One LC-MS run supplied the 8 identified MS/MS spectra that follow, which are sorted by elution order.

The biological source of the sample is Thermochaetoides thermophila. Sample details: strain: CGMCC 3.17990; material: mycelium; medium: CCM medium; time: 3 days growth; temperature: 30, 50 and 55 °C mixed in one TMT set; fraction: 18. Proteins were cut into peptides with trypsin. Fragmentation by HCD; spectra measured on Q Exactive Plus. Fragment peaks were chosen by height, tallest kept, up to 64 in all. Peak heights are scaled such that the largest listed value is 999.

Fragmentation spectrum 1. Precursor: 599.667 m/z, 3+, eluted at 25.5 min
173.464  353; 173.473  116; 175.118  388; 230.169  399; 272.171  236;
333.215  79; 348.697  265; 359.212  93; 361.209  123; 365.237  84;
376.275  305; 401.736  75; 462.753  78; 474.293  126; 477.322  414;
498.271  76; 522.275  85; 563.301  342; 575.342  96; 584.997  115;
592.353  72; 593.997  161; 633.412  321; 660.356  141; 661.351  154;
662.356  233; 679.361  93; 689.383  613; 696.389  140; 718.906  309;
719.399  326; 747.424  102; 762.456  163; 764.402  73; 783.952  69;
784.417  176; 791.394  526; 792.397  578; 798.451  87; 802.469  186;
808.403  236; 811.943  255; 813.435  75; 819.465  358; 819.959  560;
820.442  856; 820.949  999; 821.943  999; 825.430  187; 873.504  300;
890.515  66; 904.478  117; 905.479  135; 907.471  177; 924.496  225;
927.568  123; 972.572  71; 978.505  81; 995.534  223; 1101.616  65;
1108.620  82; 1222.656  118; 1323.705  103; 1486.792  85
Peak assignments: y1 +K[TMT6plex] (376.275); y2 +T (477.322); y4 +GV (633.412); y5 +E (762.456); y6 +Q (890.515); b3 +[TMT6plex]-AFD (563.301); b4 +P (660.356); b5 +M (791.394); b6 +I (904.478); whole tag (230.169); b5 isotope (792.397); b6 isotope (905.479)
Match: [TMT6plex]-AFDPMIQEGVTK[TMT6plex] via the M+3 peak
How sure: 99%
Close rivals: none

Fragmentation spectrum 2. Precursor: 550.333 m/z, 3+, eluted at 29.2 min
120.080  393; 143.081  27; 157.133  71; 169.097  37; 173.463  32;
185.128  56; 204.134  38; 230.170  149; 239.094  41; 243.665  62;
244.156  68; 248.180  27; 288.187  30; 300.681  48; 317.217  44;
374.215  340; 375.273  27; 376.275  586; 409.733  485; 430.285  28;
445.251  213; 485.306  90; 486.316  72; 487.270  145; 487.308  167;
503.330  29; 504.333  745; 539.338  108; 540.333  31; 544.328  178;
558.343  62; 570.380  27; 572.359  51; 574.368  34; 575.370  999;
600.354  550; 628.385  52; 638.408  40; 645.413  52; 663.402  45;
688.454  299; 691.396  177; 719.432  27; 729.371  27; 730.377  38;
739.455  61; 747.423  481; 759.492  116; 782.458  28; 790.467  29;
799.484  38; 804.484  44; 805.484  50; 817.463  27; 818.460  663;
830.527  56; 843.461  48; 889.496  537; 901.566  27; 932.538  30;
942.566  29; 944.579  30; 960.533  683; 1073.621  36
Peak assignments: y1 +K[TMT6plex] (376.275); y2 +Q (504.333); y3 +A (575.370); y3 2+ (288.187); y4 +L (688.454); y5 +A (759.492); y6 +A (830.527); y7 +A (901.566); b2 +[TMT6plex]-EQ (487.270); b3 +L (600.354); b4 +F (747.423); b5 +A (818.460); b6 +A (889.496); b7 +A (960.533); b8 +L (1073.621); y2-NH3 (487.308); y2-NH3 2+ (244.156); y3-NH3 (558.343); a3 (572.359); a4 (719.432); a5 (790.467); a7 (932.538); prec-NH3 3+ (544.328); AA internal (143.081); AL-CO internal (157.133); AL internal (185.128); immonium F (120.080); whole tag (230.170)
Match: [TMT6plex]-EQLFAAALAQK[TMT6plex] via the M+1 peak
How sure: 99%
Close rivals: none

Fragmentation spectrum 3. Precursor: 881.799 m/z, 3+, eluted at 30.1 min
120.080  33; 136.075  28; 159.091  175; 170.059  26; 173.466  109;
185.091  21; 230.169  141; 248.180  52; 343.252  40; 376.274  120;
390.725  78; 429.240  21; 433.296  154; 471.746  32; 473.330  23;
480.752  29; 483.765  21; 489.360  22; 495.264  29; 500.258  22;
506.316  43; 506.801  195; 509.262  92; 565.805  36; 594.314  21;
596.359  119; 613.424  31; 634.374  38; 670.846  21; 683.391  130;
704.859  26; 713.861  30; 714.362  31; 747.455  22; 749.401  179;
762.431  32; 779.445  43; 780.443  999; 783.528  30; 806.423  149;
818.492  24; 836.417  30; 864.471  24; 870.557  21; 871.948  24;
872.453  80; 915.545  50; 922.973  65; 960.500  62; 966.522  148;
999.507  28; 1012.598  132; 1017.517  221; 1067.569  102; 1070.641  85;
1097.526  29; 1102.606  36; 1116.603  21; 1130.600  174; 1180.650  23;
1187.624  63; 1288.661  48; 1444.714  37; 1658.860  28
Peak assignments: y1 +K[TMT6plex] (376.274); y2 +G (433.296); y3 +Y (596.359); y4 +S (683.391); y5 +P (780.443); y5 2+ (390.725); y6 +W (966.522); y6 2+ (483.765); y7 +T (1067.569); y8 +L (1180.650); b1 +[TMT6plex]-I (343.252); b2 +Y (506.316); b3 +Q (634.374); b4 +D (749.401); b5 +G (806.423); b7 +PG (960.500); b8 +G (1017.517); b9 +L (1130.600); b10 +G (1187.624); b11 +T (1288.661); y5-H2O (762.431); b8-H2O (999.507); b13-H2O (1444.714); b15-H2O (1658.860); a9 (1102.606); PS internal (185.091); immonium Y (136.075); immonium W (159.091); whole tag (230.169)
Match: [TMT6plex]-IYQDGPGGLGTSSLTWPSYGK[TMT6plex] via the M+1 peak
How sure: 99%
Close rivals: none

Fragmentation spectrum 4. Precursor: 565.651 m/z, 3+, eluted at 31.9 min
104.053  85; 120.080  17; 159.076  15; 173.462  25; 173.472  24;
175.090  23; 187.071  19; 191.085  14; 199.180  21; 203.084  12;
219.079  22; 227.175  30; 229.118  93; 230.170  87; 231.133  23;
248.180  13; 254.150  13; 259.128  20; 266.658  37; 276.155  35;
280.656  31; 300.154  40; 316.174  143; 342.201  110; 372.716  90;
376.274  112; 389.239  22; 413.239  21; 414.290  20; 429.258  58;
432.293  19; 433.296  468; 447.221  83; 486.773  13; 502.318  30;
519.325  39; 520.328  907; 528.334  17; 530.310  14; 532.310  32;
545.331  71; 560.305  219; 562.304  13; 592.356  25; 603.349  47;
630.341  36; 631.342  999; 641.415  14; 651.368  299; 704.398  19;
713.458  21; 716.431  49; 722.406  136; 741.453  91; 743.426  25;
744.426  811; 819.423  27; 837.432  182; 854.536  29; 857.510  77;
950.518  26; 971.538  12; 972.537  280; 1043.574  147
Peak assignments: y1 +K[TMT6plex] (376.274); y2 +G (433.296); y3 +S (520.328); y4 +M (651.368); y5 +A (722.406); y6 +D (837.432); y7 +L (950.518); b2 +[TMT6plex]-GC[Carbamidomethyl] (447.221); b3 +L (560.305); b4 +A (631.342); b5 +L (744.426); b6 +L (857.510); b7 +D (972.537); b8 +A (1043.574); y3-H2O (502.318); y5-H2O (704.398); y6-H2O (819.423); a4 (603.349); a5 (716.431); DA-CO internal (159.076); AM-CO internal (175.090); DA internal (187.071); MS-CO internal (191.085); LL-CO internal (199.180); AM internal (203.084); MS internal (219.079); LL internal (227.175); LD internal (229.118); LDA internal (300.154); LLD internal (342.201); ALLD internal (413.239); immonium M (104.053); whole tag (230.170)
Match: [TMT6plex]-GC[Carbamidomethyl]LALLDAMSGK[TMT6plex] via the M+1 peak
How sure: 99%
Close rivals: none

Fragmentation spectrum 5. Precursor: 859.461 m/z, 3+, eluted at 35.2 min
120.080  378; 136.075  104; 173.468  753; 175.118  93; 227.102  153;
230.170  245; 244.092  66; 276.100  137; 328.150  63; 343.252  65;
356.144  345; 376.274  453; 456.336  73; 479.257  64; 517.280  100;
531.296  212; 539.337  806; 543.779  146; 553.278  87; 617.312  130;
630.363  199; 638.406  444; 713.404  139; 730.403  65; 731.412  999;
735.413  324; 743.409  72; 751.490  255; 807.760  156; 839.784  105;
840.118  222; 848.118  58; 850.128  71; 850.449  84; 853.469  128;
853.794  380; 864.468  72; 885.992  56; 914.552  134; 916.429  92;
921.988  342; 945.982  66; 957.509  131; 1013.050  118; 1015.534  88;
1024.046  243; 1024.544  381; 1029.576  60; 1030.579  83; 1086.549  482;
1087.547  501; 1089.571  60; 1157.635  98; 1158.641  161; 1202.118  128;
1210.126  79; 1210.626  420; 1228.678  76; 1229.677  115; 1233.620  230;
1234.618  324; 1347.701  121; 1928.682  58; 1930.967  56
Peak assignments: y1 +K[TMT6plex] (376.274); y2 +Y (539.337); y3 +V (638.406); y4 +L (751.490); y5 +Y (914.552); y6 +D (1029.576); y8 +AG (1157.635); y9 +A (1228.678); b3 +[TMT6plex]-TGE (517.280); b4 +I (630.363); b5 +T (731.412); b7 +PE (957.509); b8 +E (1086.549); b9 +F (1233.620); b5-H2O (713.404); AGD internal (244.092); TPE internal (328.150); PEE internal (356.144); immonium F (120.080); immonium Y (136.075); whole tag (230.170); y6 isotope (1030.579); b8 isotope (1087.547); y8 isotope (1158.641); y9 isotope (1229.677); b9 isotope (1234.618)
Match: [TMT6plex]-TGEITPEEFLAAGDYLVYK[TMT6plex] via the M+2 peak
How sure: 99%
Close rivals: none

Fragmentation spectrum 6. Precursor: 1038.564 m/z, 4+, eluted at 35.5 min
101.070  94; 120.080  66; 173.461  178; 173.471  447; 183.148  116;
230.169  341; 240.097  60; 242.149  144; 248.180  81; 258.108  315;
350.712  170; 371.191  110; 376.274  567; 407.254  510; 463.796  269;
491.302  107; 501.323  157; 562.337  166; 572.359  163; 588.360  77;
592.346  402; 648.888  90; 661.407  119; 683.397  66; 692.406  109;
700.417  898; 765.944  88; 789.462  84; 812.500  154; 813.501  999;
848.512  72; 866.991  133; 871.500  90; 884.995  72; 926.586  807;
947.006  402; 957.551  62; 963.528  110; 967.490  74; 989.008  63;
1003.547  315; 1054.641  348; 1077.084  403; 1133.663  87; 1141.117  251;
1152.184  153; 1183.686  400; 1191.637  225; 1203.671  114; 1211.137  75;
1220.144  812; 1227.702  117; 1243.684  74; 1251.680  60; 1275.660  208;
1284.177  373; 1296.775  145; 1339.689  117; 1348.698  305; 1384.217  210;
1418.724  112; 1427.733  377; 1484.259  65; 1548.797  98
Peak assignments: y1 +K[TMT6plex] (376.274); y2 +D (491.302); y3 +A (562.337); y4 +V (661.407); y5 +Q (789.462); y9 (1227.702); y10 2+ +R (692.406); y11 2+ +F (765.944); y13 2+ +TT (866.991); y14 2+ +C[Carbamidomethyl] (947.006); y15 2+ +I (1003.547); y16 2+ +F (1077.084); y17 2+ +Q (1141.117); y18 2+ +T (1191.637); y19 2+ +G (1220.144); y20 2+ +Q (1284.177); y21 2+ +E (1348.698); y22 2+ +A (1384.217); y23 2+ +S (1427.733); y25 2+ +EI (1548.797); b3 +[TMT6plex]-TAV (501.323); b4 +A (572.359); b5 +Q (700.417); b6 +L (813.501); b7 +L (926.586); b8 +Q (1054.641); b9 +E (1183.686); b10 +I (1296.775); y6-NH3 (871.500); y19-H2O 2+ (1211.137); y20-NH3 2+ (1275.660); y21-H2O 2+ (1339.689); y23-H2O 2+ (1418.724); b5-NH3 (683.397); QE-H2O internal (240.097); QL internal (242.149); QE internal (258.108); LQE internal (371.191); immonium Q (101.070); immonium F (120.080); whole tag (230.169)
Match: [TMT6plex]-TAVAQLLQEISAEQGTQFIC[Carbamidomethyl]TTFRPEIVQVADK[TMT6plex] via the M+1 peak
How sure: 99%
Close rivals: none

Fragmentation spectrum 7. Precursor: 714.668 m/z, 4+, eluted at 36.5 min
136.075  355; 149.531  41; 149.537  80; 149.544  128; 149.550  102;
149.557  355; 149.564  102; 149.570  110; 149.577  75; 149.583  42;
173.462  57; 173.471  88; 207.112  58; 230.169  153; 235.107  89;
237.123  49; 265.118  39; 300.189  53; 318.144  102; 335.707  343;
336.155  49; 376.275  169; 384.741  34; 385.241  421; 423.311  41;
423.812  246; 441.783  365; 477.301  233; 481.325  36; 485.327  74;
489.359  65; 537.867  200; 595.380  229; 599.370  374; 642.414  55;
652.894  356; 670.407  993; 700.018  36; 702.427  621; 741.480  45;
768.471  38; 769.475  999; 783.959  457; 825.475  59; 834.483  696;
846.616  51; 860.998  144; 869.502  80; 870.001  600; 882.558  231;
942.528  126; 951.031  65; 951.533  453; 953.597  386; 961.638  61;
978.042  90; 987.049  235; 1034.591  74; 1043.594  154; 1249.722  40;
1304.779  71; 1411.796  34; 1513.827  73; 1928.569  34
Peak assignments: y1 +K[TMT6plex] (376.275); y2 +L (489.359); y3 +K[TMT6plex] (846.616); y3 2+ (423.812); y4 +D (961.638); y4 2+ (481.325); y5 2+ +L (537.867); y6 2+ +D (595.380); y7 +D (1304.779); y7 2+ (652.894); y8 2+ +V (702.427); y9 2+ +Y (783.959); y10 2+ +T (834.483); y11 2+ +A (870.001); y12 2+ +Y (951.533); y13 2+ +A (987.049); y14 2+ +L (1043.594); b3 +[TMT6plex]-ALA (485.327); b4 +N (599.370); b5 +A (670.407); b6 +V (769.475); b7 +L (882.558); b8 +A (953.597); y10-H2O 2+ (825.475); y11-H2O 2+ (860.998); y12-H2O 2+ (942.528); y13-H2O 2+ (978.042); y14-H2O 2+ (1034.591); a5 (642.414); a6 (741.480); AY-CO internal (207.112); AY internal (235.107); TY-CO internal (237.123); TY internal (265.118); YAT-H2O internal (318.144); YAT internal (336.155); immonium Y (136.075); whole tag (230.169)
Match: [TMT6plex]-ALANAVLAYATYVDDLDK[TMT6plex]LK[TMT6plex] via the M+1 peak
How sure: 99%
Close rivals: none

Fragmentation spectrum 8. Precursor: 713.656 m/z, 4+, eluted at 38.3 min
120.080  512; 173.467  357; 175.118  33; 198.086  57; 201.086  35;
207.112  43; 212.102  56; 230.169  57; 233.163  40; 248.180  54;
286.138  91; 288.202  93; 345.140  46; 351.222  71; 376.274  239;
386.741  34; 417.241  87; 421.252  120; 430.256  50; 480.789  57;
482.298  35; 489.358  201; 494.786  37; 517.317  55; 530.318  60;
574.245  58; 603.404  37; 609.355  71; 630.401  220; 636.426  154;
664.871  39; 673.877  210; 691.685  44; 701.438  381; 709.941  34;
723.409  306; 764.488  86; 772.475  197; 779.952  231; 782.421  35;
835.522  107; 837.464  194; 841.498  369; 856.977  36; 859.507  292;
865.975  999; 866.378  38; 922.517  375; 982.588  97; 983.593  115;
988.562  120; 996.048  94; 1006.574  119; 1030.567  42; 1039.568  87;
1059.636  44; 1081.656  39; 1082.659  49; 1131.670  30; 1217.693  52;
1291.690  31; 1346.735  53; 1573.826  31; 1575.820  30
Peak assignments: y1 +R (175.118); y2 +L (288.202); y3 +E (417.241); y7 (1059.636); y7 2+ (530.318); y9 +SA (1217.693); y9 2+ (609.355); y10 +E (1346.735); y10 2+ (673.877); y11 2+ +V (723.409); y12 2+ +L (779.952); y13 2+ +D (837.464); y14 2+ +G (865.975); y15 2+ +I (922.517); y16 2+ +F (996.048); y17 2+ +S (1039.568); b3 +[TMT6plex]-ISS (517.317); b4 +L (630.401); b5 +A (701.438); b6 +A (772.475); b7 +S (859.507); b8 +F (1006.574); y10-H2O 2+ (664.871); y14-H2O 2+ (856.977); y17-H2O 2+ (1030.567); b7-H2O (841.498); b8-H2O (988.562); IGD internal (286.138); ESAG internal (345.140); immonium F (120.080); whole tag (230.169)
Match: [TMT6plex]-ISSLAASFIGDLVESAGLK[TMT6plex]DELR via the M+2 peak
How sure: 99%
Close rivals: none